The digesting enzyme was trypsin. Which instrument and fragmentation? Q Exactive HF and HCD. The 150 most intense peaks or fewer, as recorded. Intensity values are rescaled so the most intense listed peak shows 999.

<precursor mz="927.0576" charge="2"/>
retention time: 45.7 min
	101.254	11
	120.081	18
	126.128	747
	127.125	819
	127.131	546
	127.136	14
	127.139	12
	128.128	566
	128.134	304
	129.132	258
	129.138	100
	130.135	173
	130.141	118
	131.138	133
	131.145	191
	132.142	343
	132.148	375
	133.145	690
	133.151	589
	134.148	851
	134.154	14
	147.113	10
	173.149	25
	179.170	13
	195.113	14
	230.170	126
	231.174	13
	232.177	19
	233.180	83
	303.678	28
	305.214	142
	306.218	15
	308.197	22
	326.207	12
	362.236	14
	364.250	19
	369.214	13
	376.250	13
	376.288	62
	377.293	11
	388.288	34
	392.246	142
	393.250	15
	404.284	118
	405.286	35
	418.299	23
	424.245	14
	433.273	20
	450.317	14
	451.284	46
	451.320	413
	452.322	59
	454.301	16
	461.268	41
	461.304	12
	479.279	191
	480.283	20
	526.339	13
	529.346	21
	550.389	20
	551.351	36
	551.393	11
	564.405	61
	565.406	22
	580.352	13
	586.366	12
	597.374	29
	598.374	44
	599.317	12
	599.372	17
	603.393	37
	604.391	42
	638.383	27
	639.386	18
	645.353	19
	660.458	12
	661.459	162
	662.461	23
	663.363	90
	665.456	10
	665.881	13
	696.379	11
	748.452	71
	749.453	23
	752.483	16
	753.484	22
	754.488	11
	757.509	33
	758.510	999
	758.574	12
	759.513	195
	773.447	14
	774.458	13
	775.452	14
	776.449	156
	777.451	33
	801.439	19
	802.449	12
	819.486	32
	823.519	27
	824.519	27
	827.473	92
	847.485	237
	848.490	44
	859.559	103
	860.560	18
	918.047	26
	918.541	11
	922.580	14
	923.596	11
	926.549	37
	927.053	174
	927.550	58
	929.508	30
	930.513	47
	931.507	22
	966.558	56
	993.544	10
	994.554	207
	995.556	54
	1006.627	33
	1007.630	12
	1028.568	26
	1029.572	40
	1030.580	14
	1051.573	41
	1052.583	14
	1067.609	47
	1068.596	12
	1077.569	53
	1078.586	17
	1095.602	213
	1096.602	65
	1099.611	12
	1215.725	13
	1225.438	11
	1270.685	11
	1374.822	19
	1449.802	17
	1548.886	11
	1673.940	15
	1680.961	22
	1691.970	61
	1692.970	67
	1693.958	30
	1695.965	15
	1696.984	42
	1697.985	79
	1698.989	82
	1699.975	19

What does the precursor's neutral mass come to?
1852.101 Da, found by subtracting 1.00728 from the m/z and multiplying the difference by 2.

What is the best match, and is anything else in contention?
[TMTpro]-SSPSLAFTPPIK[TMTpro] (99%)

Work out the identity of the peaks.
{"758.510": "y4", "134.148": "reporter ion", "127.125": "reporter ion", "126.128": "reporter ion", "133.145": "reporter ion", "133.151": "reporter ion", "128.128": "reporter ion", "127.131": "reporter ion", "451.320": "y1", "132.148": "reporter ion", "132.142": "reporter ion", "128.134": "reporter ion", "129.132": "reporter ion", "847.485": "b6", "1095.602": "b8", "994.554": "b7", "759.513": "y4 isotope", "131.145": "reporter ion", "479.279": "b2", "927.053": "parent^2", "130.135": "reporter ion", "661.459": "y3", "776.449": "b5", "392.246": "b1", "305.214": "intact tag", "131.138": "reporter ion", "130.141": "reporter ion", "859.559": "y5", "129.138": "reporter ion", "663.363": "b4", "748.452": "a5", "1096.602": "b8 isotope", "564.405": "y2", "452.322": "y1 isotope", "927.550": "parent^2 isotope", "966.558": "a7", "995.556": "b7 isotope", "1067.609": "a8", "451.284": "a2", "848.490": "b6 isotope", "461.268": "b2-H2O", "1006.627": "y6", "777.451": "b5 isotope", "819.486": "a6", "918.047": "parent-H2O^2", "662.461": "y3 isotope", "749.453": "a5 isotope", "565.406": "y2 isotope", "308.197": "PPI internal", "480.283": "b2 isotope", "364.250": "a1", "645.353": "b4-H2O", "1374.822": "y10", "860.560": "y5 isotope", "120.081": "immonium F", "306.218": "intact tag isotope", "393.250": "b1 isotope", "134.154": "reporter ion", "195.113": "PP internal", "127.136": "reporter ion", "369.214": "PSLA internal", "1007.630": "y6 isotope", "127.139": "reporter ion", "918.541": "parent-H2O^2 isotope"}

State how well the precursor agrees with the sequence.
With a calculated m/z of 927.0550, the error comes to +2.8 ppm.

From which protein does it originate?
Nucleoporin NUP35 (NUP35, Q8NFH5), residues 258 to 269.